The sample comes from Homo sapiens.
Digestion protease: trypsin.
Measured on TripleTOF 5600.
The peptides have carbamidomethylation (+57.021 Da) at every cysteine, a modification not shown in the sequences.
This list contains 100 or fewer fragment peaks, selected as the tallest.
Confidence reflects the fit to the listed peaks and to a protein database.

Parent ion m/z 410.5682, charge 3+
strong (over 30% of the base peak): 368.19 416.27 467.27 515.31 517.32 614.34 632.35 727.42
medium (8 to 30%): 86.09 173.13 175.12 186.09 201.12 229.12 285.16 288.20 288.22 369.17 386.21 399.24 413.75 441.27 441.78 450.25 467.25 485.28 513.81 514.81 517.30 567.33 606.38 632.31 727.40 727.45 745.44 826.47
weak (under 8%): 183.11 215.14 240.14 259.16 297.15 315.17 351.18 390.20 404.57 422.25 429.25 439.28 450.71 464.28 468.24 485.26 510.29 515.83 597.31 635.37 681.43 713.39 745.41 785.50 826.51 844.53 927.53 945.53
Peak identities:
  175.12 y1
  416.27 y3
  259.16 y4^2
  745.41 y6
  945.53 y8
  186.09 b2
  285.16 b3
  386.21 b4
  713.39 b7
  399.24 y3-17
  614.34 y5-18
  727.40 y6-18
  826.47 y7-18
  413.75 y7-18^2
  927.53 y8-18
  368.19 b4-18
  369.17 b4-17
  467.25 b5-18
  468.24 b5-17
  404.57 precursor-18^3
  86.09 imm. L/I
Match: ANVTVLDTQIR (prob. 99%)
PTMs: none
Calculated monoisotopic mass: 1228.6776 Da
Explained intensity: 30%
Bond coverage: 7 of 10
Protein match: Myoferlin (MYOF, Q9NZM1)
Species: Homo sapiens
Precursor neutral mass: 1228.683 Da